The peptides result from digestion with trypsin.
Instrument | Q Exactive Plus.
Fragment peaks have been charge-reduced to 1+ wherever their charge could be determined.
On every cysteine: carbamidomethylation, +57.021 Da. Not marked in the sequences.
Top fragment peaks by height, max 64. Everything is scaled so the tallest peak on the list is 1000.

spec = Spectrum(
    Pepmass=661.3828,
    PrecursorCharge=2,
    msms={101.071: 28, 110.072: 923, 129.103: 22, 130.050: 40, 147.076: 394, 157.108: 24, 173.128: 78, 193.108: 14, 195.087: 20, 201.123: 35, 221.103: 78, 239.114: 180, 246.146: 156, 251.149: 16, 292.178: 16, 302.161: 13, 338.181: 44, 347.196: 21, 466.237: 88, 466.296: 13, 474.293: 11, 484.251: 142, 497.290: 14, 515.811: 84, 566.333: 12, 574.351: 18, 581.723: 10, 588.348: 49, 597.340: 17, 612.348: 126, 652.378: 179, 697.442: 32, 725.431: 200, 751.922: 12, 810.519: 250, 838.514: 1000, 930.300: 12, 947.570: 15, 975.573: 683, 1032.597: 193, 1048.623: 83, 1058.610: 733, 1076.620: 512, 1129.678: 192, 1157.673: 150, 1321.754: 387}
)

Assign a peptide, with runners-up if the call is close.
RNLVELIHTVQ
P(correct): 0.99

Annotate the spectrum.
y1	147.08
y2	246.15
y3	347.20
y4	484.25
y5	597.34
b5	612.35
b6	725.43
b7	838.51
b8	975.57
b9	1076.62
b10++	588.35
y1-NH3	130.05
y4-H2O	466.24
b9-H2O	1058.61
b10-H2O	1157.67
a7	810.52
a9	1048.62
p-H2O++	652.38
p	1321.75
internal TV-CO	173.13
internal TV	201.12
internal HT-H2O	221.10
internal HT	239.11
internal IH	251.15
internal HTV	338.18
imm(Q)	101.07
imm(H)	110.07

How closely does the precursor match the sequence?
The computed m/z is 661.3830; the error is therefore -0.3 ppm.

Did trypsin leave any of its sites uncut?
1 in total, after R1.

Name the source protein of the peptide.
Nitroreductase-like protein (NVIE_000110, A0A060HEY4), residues 200 to 210.